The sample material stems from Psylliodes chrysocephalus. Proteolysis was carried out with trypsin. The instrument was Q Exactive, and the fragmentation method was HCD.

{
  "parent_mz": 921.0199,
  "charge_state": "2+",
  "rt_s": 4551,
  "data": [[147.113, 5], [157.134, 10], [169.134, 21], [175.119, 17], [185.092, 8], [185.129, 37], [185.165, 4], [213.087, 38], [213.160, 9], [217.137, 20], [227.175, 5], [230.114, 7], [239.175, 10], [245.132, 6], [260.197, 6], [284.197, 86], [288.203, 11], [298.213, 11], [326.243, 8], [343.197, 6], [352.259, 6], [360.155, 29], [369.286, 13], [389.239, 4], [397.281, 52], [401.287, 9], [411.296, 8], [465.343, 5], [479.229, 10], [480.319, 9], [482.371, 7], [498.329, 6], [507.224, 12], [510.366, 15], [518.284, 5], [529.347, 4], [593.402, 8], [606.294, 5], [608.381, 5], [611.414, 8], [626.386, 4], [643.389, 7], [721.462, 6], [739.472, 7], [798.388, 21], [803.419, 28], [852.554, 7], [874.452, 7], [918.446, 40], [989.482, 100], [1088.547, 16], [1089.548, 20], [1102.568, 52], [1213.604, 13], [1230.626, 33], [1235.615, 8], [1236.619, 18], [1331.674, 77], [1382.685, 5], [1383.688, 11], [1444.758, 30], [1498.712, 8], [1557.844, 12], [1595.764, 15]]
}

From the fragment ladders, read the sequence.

With a charge of 2+, the precursor at m/z 921.0199 amounts to 1840.025 Da as a neutral molecule.

y series, C-terminal residue first, counted from water plus a proton (19.018):
y1 175.119: +156.101 = R
y2 288.203: +113.084 = L/I
y3 401.287: +113.084 = L/I
y4 529.347: +128.060 = Q
y5 643.389: +114.042 = N
y6 803.419: +160.030 = C(+57.02)
y7 918.446: +115.027 = D
y8 989.482: +71.036 = A
y9 1102.568: +113.086 = L/I
y10 1230.626: +128.058 = Q
y11 1331.674: +101.048 = T
y12 1444.758: +113.084 = L/I
y13 1557.844: +113.086 = L/I
How far from the last y ion to MH+? 283.19 = a gap, left open

b series, read from the N-terminus, beginning at a proton (1.007):
b2 185.129: +184.122 = tentatively A + L/I, order unknown
b3 284.197: +99.068 = V
b4 397.281: +113.084 = L/I
b5 510.366: +113.085 = L/I
b6 611.414: +101.048 = T
b7 739.472: +128.058 = Q
b8 852.554: +113.082 = L/I

Sequence with mass gaps: (184.122 Da)VLLTQLADC[+57.0215]NQLLR. Mass does not tell L from I, so L stands for either.

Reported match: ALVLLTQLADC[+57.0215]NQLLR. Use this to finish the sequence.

AL weighs 184.121, for the gap of 184.122.
Peptide mass: 1840.024 Da (calculated).

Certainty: firm
Ion assignments: 157.134 [a2]; 175.119 [y1]; 185.129 [b2]; 185.165 [LV-CO internal]; 213.160 [LV internal]; 227.175 [LL internal]; 230.114 [TQ internal]; 284.197 [b3]; 288.203 [y2]; 326.243 [LVL internal]; 343.197 [LTQ internal]; 369.286 [a4]; 397.281 [b4]; 401.287 [y3]; 482.371 [a5]; 510.366 [b5]; 529.347 [y4]; 593.402 [b6-H2O]; 611.414 [b6]; 643.389 [y5]; 721.462 [b7-H2O]; 739.472 [b7]; 803.419 [y6]; 852.554 [b8]; 918.446 [y7]; 989.482 [y8]; 1102.568 [y9]; 1213.604 [y10-NH3]; 1230.626 [y10]; 1331.674 [y11]; 1444.758 [y12]; 1557.844 [y13]
Another precursor seems to contribute: LMPDFFVDENLEEIK (2+, m/z 919.95): 147.113 [y1]; 245.132 [b2]; 260.197 [y2]; 389.239 [y3]; 518.284 [y4]; 874.452 [y7]; 1088.547 [y9]; 1235.615 [y10]; 1382.685 [y11]